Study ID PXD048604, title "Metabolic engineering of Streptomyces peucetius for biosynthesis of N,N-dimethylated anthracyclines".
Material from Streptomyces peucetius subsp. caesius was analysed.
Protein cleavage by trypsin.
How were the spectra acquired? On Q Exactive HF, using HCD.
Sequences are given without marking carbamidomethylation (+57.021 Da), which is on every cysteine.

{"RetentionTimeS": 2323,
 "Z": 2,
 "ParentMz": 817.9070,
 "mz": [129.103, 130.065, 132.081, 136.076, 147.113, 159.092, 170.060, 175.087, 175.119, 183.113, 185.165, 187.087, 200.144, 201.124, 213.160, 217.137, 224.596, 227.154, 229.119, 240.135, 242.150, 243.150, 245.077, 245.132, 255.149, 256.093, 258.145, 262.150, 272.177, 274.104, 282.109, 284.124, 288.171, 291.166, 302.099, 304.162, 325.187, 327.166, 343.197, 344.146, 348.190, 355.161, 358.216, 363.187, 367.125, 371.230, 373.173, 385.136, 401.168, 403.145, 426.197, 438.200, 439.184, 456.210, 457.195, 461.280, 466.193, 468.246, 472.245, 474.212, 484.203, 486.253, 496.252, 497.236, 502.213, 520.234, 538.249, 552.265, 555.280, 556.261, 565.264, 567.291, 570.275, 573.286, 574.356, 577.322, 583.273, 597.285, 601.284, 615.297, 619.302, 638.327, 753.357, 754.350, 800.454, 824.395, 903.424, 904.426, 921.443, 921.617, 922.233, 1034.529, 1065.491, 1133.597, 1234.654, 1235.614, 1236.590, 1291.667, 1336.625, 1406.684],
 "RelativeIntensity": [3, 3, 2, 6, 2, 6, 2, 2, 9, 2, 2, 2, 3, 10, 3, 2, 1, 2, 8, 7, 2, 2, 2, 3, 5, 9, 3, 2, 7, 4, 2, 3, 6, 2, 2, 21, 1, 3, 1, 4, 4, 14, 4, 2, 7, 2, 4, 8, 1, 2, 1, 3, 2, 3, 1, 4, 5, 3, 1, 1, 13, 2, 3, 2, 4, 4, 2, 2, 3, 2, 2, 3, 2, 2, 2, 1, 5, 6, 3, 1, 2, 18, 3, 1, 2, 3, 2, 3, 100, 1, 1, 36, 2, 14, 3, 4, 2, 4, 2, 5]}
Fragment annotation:
175.12 y1
262.15 y2
496.25 y4
567.29 y5
638.33 y6
753.36 y7
824.40 y8
921.44 y9
1034.53 y10
1133.60 y11
1234.65 y12
1291.67 y13
1406.68 y14
229.12 b2
344.15 b3
401.17 b4
502.21 b5
601.28 b6
904.43 y9-17
484.20 b5-18
583.27 b6-18
201.12 a2
373.17 a4
573.29 a6
185.17 internal VL-28
213.16 internal VL
240.14 internal GTV-18
245.08 internal ED
256.09 internal DGT-18
258.15 internal GTV
274.10 internal DGT
284.12 internal PAD
302.10 internal EDG
355.16 internal PADA
371.23 internal GTVL
403.15 internal EDGT
426.20 internal PADAA
497.24 internal PADAAA
136.08 Imm-Y
Best candidate: VEDGTVLPADAAAYSR
Reliability: 99%
Elemental formula: C70H111N19O26 | Monoisotopic mass: 1633.7948 Da | Mass error: +2.9 ppm | Bond coverage: 13 of 15 | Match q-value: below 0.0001 | Measured neutral mass: 1633.799 Da | Order taken from the database: V1-E2, A13-Y14